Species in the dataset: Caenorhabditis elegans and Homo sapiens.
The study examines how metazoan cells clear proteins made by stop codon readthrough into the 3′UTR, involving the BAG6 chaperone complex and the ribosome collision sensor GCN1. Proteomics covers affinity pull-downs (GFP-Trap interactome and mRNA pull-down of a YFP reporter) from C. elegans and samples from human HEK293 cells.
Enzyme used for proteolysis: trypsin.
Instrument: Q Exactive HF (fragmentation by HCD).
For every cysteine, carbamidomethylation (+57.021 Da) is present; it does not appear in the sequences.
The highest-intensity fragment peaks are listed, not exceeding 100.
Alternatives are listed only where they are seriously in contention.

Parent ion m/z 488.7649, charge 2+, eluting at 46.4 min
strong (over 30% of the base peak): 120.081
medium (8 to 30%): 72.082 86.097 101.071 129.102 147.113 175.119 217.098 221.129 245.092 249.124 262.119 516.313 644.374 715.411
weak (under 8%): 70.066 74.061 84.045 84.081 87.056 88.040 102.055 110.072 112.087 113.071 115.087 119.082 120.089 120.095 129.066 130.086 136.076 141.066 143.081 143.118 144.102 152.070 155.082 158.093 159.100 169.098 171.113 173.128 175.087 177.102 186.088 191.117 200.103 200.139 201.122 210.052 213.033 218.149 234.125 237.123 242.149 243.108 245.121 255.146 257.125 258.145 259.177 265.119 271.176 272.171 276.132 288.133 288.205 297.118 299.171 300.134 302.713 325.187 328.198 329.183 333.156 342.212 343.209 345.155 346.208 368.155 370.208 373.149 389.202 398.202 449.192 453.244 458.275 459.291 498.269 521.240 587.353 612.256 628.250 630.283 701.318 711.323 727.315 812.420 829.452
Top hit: FNAGAGLQAK
Reliability: very strong, 99%
Chemical formula: C43H69N13O13
Explained intensity: 56%
Bonds covered: 9 of 9
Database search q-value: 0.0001
Organism: Caenorhabditis elegans
Precursor neutral mass: 975.515 Da
Stretches of unproven order: none
Assigned peaks: imm(Q-NH3) (84.045), imm(K-NH3) (84.081), imm(L/I) (86.097), imm(N) (87.056), imm(Q) (101.071), imm(F) (120.081), int AG (129.066), y1-H2O (129.102), y1-NH3 (130.086), int GL-CO (143.118), y1 (147.113), int NA-CO (158.093), int GL (171.113), int NA (186.088), int QA (200.103), y2-H2O (200.139), y2-NH3 (201.122), y2 (218.149), a2 (234.125), int LQ (242.149), int NAG (243.108), b2-NH3 (245.092), int AGAG (257.125), b2 (262.119), int GLQ (299.171), y3-H2O (328.198), y3-NH3 (329.183), b3 (333.156), y3 (346.208), int AGLQ (370.208), b4-NH3 (373.149), y4 (459.291), y5 (516.313), y6 (587.353), y7 (644.374), y8 (715.411), y9 (829.452)